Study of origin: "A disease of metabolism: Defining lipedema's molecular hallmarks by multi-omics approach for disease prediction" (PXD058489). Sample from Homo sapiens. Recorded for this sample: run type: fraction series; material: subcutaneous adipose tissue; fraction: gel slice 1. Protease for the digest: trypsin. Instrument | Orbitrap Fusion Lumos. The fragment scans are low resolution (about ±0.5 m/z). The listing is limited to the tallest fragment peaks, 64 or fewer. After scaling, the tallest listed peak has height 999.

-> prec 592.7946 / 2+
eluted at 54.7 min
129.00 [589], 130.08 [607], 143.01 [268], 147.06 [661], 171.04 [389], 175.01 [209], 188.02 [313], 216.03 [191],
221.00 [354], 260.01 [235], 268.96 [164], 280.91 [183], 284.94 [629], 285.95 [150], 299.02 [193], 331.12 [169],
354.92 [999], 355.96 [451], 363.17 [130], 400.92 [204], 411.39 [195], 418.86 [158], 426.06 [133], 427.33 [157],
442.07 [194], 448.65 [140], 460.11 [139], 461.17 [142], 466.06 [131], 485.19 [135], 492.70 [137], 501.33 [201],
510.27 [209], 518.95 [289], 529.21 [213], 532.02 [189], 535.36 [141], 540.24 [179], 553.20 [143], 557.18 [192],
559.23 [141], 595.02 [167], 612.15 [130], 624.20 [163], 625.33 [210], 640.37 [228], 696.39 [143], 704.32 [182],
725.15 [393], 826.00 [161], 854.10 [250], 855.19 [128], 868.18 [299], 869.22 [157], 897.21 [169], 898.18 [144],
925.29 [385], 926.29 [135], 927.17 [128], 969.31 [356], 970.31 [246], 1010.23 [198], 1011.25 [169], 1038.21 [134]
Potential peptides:
1. EEHLSEEAIK (prob. 0.95)
Molecular formula: C50H81N13O20; Theoretical neutral mass: 1183.5721 Da; Error: +2.2 ppm; Bond coverage: 4 of 9; Protein match: Aftiphilin (AFTPH, Q6ULP2); Residues: 893-902; Organism: Homo sapiens; Measured neutral mass: 1183.575 Da
Peak identities: y1 = 147.06; y2 = 260.01; y3 = 331.12; y4 = 460.11; b6 = 725.15; b8 = 925.29; y1-H2O = 129.00; a8 = 897.21